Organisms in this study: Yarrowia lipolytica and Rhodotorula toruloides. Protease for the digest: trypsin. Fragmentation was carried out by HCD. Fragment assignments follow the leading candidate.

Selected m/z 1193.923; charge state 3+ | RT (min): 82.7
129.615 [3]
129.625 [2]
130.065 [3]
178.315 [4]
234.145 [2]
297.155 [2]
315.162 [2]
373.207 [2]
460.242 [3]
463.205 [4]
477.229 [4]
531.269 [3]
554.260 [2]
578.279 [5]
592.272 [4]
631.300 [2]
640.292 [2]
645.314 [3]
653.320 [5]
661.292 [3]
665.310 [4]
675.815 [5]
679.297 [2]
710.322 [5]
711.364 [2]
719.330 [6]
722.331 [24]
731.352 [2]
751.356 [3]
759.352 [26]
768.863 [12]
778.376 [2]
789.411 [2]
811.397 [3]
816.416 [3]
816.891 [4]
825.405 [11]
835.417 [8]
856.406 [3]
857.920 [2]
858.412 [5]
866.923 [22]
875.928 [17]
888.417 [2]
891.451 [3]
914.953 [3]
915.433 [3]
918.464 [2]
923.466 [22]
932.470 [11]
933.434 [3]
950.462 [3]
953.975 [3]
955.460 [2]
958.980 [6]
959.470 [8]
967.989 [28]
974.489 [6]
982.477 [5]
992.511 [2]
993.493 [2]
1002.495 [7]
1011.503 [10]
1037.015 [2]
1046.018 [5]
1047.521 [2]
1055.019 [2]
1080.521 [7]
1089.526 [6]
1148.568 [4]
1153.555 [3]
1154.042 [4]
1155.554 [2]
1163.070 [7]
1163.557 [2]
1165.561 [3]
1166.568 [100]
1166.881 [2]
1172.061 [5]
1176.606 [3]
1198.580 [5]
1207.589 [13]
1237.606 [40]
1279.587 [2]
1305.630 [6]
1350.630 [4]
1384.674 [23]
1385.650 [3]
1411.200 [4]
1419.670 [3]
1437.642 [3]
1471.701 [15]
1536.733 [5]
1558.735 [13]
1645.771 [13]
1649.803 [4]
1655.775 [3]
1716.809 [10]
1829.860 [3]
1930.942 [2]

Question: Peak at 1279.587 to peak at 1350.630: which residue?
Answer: A difference of 71.043 is observed; it matches alanine (A), residue mass 71.037.

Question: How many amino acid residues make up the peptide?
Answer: Peptide length = 36 residues.

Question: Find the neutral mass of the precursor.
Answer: Multiplying (m/z − 1.00728) by 3 gives a neutral mass of 3578.747 Da.

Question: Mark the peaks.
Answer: 234.145 y2, 297.155 PAQ internal, 373.207 TLAS internal, 463.205 b4, 477.229 y5, 531.269 PHPAQ internal, 578.279 y6, 592.272 PPPDNA internal, 631.300 b6, 640.292 b12++, 665.310 y7, 675.815 b13++, 710.322 b14-H2O++, 719.330 b14++, 722.331 y8, 759.352 b7, 768.863 b15++, 816.891 b16-NH3++, 825.405 b16++, 835.417 y9, 856.406 b8, 866.923 b17-H2O++, 875.928 b17++, 923.466 b18-H2O++, 932.470 b18++, 958.980 b19-H2O++, 959.470 b19-NH3++, 967.989 b19++, 982.477 y10, 1002.495 b20-H2O++, 1011.503 b20++, 1046.018 b21-H2O++, 1055.019 b21++, 1089.526 b22-H2O++, 1148.568 y12-H2O, 1163.070 b23-H2O++, 1163.557 b23-NH3++, 1166.568 y12, 1172.061 b23++, 1198.580 b24-H2O++, 1207.589 b24++, 1237.606 y13, 1279.587 b12, 1305.630 y27-NH3++, 1350.630 b13, 1384.674 y14, 1411.200 y29++, 1437.642 b14, 1471.701 y15, 1536.733 b15, 1558.735 y16, 1645.771 y17, 1649.803 b16, 1716.809 y18, 1930.942 y20

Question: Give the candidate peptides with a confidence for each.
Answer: NNPHPAQPPPDNASVLTLASSSFAPSFIGSTGGESK
Probability correct: 90%